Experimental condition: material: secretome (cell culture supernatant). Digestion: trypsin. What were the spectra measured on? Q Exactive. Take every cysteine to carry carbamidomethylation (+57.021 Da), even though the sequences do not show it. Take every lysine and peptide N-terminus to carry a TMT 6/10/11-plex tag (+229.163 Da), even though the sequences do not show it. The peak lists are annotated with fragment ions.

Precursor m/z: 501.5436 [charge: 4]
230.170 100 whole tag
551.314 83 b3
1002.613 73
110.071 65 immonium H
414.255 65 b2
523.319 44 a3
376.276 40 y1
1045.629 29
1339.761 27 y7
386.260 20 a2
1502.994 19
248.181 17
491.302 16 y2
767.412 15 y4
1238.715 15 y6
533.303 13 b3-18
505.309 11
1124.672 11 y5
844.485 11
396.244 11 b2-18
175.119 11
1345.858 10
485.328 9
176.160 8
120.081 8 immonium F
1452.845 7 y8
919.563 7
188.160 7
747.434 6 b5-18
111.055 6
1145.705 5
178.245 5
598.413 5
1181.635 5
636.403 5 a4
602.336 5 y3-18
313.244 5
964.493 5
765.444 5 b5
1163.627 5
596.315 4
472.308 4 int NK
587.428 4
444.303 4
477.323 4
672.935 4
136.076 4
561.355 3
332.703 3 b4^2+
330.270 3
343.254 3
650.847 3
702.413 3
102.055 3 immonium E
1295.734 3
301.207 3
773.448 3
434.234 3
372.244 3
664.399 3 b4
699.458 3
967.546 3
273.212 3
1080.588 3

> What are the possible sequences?
1) PSHLTNKFEDK | secure